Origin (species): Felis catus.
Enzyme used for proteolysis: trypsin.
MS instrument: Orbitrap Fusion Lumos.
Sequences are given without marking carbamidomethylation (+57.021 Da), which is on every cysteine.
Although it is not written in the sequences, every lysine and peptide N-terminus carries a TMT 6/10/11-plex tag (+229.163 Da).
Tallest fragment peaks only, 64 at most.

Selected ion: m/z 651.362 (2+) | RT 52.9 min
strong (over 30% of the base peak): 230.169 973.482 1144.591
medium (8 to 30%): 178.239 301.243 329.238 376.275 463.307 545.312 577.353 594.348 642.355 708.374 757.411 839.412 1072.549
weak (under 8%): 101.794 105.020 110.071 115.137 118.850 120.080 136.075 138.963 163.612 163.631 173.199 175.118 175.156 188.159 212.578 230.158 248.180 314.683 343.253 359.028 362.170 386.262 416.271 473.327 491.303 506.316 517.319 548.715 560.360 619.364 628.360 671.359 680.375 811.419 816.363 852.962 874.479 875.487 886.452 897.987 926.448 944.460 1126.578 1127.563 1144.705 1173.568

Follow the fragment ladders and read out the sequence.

Since the precursor at m/z 651.362 has charge 2+, its neutral mass is 1300.709 Da.

y-ion ladder, read starting at the C-terminus, from H2O plus a proton (19.018):
y1 376.275: +357.257 = K(+229.16)
y2 463.307: +87.032 = S
y3 594.348: +131.041 = M
y4 757.411: +163.063 = Y
y5 886.452: +129.041 = E
y6 973.482: +87.030 = S
From the last y ion to the intact peptide (MH+): 328.23 = V with the terminal +229.16

From a start of one proton (1.007), the b ions read from the N-terminal end:
b1 329.238: +328.231 = V with the terminal +229.16
b2 416.271: +87.033 = S
b3 545.312: +129.041 = E
b4 708.374: +163.062 = Y
b5 839.412: +131.038 = M
b6 926.448: +87.036 = S
Remaining mass between the last b ion and MH+ - H2O: 357.26 = K(+229.16)

We match the spectrum to VSEYMSK, calculated mass 1300.710 Da.

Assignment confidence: almost certain, 99%
Peak labels:
376.275: y1
463.307: y2
594.348: y3
757.411: y4
886.452: y5
973.482: y6
329.238: b1
416.271: b2
545.312: b3
708.374: b4
839.412: b5
926.448: b6
301.243: a1
517.319: a3
680.375: a4
811.419: a5
642.355: precursor-H2O^2+
136.075: Y immonium
230.169: cleaved tag